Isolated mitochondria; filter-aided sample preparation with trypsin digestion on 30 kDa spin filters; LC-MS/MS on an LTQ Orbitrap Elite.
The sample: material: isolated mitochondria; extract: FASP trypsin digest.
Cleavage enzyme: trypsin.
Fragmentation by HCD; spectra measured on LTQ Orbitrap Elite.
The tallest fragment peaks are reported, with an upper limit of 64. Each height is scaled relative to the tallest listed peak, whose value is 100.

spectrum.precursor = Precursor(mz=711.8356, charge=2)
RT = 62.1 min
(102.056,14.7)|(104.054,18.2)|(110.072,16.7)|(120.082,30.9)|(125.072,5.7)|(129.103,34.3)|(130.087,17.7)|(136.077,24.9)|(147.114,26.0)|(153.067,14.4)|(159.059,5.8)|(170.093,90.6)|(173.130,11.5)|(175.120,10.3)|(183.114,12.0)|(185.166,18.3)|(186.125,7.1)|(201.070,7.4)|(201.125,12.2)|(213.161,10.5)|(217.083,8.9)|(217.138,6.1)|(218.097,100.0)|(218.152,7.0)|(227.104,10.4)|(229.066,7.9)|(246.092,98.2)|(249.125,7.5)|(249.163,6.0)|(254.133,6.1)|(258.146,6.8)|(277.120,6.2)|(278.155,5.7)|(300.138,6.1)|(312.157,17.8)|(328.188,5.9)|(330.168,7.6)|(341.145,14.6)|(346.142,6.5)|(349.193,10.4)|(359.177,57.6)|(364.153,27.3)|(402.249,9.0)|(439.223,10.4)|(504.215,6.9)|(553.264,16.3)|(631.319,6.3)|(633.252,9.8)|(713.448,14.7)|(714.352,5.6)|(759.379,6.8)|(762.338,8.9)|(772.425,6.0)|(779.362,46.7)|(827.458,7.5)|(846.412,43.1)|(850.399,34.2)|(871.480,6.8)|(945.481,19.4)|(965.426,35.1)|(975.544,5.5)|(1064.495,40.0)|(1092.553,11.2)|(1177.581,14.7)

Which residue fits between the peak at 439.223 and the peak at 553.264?
Measured gap 114.041 versus residue mass 114.043: a match to asparagine (N).

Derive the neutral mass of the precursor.
1421.657 Da. Working: subtract the proton mass 1.00728 from the m/z, then multiply by 2.

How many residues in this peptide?
Peptide length = 12 residues.

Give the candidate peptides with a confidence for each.
NMIVDAPENYEK
Assignment confidence: 0.99

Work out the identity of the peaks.
102.056 (E immonium); 104.054 (M immonium); 129.103 (y1-H2O); 130.087 (y1-NH3); 136.077 (Y immonium); 147.114 (y1); 185.166 (internal IV-CO); 213.161 (internal IV); 218.097 (a2); 227.104 (internal PE); 229.066 (b2-NH3); 246.092 (b2); 258.146 (y2-H2O); 328.188 (internal IVD); 341.145 (internal PEN); 359.177 (b3); 439.223 (y3); 504.215 (internal PENY); 553.264 (y4); 633.252 (internal PENYE); 762.338 (y6-NH3); 779.362 (y6); 850.399 (y7); 965.426 (y8); 1064.495 (y9); 1177.581 (y10)

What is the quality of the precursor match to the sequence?
The error is +4.9 ppm, given a calculated m/z of 711.8321.